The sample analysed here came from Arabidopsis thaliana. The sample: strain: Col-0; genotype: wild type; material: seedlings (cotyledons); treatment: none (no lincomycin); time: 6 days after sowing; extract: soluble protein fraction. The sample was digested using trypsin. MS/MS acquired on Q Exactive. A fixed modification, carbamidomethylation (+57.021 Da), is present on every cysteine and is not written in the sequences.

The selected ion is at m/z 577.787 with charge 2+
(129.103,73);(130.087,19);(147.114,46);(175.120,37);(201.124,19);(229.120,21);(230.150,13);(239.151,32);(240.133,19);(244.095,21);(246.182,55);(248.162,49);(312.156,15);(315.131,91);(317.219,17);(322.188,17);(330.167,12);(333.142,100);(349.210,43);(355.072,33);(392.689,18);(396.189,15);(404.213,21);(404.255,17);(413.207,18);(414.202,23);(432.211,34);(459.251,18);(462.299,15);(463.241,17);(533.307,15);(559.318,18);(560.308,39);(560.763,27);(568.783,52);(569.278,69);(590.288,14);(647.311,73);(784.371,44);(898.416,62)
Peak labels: 647.311 -> y5+, 569.278 -> precursor-NH3++, 898.416 -> y7+, 568.783 -> precursor-H2O++, 784.371 -> y6+, 175.120 -> y1+, 239.151 -> b2-H2O+, 240.133 -> b2-NH3+, 392.689 -> y6++, 459.251 -> y3+, 322.188 -> y2+, 590.288 -> y4+
Hits:
1. QKNHGMHFR (0.99)
Modifications: none
Explained intensity: 34%
Backbone bonds with an ion: 7 of 8
Source protein: Ribulose bisphosphate carboxylase large chain (rbcL, O03042)
Position in protein: 304-312
Organism: Arabidopsis thaliana
Precursor neutral mass: 1153.559 Da